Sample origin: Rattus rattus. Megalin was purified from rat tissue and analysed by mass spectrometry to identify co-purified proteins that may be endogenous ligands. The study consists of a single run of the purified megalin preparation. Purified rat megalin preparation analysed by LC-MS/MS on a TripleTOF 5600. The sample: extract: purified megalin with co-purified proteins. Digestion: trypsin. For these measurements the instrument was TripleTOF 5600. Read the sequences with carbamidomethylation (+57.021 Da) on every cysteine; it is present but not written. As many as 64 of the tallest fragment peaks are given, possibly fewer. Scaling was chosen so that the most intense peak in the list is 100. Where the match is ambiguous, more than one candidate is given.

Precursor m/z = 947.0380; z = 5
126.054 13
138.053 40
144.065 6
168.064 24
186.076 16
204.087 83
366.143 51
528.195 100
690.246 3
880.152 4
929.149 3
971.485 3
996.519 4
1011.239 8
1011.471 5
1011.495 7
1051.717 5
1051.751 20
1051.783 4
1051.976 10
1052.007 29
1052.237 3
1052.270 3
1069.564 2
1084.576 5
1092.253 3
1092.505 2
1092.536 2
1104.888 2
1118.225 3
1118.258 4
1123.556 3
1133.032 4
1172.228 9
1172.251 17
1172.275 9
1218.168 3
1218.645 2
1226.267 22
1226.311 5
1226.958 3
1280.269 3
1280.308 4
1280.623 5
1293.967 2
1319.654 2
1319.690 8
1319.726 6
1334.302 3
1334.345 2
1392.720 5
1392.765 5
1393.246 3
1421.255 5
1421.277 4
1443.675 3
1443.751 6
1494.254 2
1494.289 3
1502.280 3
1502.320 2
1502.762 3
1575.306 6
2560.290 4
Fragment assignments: no ion series assigned
Proposed peptide: unassigned